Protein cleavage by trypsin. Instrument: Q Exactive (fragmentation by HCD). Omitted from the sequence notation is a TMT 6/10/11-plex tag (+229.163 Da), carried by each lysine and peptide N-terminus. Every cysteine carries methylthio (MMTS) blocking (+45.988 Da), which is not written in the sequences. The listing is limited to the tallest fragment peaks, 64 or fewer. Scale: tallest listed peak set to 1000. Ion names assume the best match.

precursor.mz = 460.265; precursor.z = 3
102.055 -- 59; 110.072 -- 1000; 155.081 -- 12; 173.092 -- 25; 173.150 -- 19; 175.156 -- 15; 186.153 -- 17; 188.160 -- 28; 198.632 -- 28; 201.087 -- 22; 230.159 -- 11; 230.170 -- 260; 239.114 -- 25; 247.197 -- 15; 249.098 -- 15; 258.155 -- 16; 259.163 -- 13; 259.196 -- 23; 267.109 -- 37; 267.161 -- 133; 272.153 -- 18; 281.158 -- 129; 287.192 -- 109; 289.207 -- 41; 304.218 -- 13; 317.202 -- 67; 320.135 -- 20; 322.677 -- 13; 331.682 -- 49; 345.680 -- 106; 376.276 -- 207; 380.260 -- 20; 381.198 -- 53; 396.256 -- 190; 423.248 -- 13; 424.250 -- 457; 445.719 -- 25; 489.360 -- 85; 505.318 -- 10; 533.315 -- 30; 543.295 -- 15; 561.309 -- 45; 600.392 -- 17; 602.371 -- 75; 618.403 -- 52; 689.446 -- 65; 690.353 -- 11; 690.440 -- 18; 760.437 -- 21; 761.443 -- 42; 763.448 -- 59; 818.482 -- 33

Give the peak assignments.
376.28 (y1) | 489.36 (y2) | 618.40 (y3) | 818.48 (y5) | 287.19 (b1) | 424.25 (b2) | 561.31 (b3) | 281.16 (b3^2) | 690.35 (b4) | 345.68 (b4^2) | 381.20 (b5^2) | 445.72 (b6^2) | 600.39 (y3-18) | 543.30 (b3-18) | 272.15 (b3-18^2) | 259.20 (a1) | 396.26 (a2) | 533.32 (a3) | 173.09 (internal EA-28) | 201.09 (internal EA) | 239.11 (internal HE-28) | 249.10 (internal HE-18) | 267.11 (internal HE) | 102.06 (E immonium) | 110.07 (H immonium) | 230.17 (cleaved tag)

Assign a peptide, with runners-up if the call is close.
GHHEAEIK 85% / GHHEAELK 15%
I/L variants: identical fragment masses.

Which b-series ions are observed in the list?
b1, b2, b3, b4, b5 and b6.

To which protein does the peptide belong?
Myoglobin (MB, P02170), residues 81 to 88; it is shared, with other genes numbering 1.

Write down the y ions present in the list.
y1, y2, y3 and y5.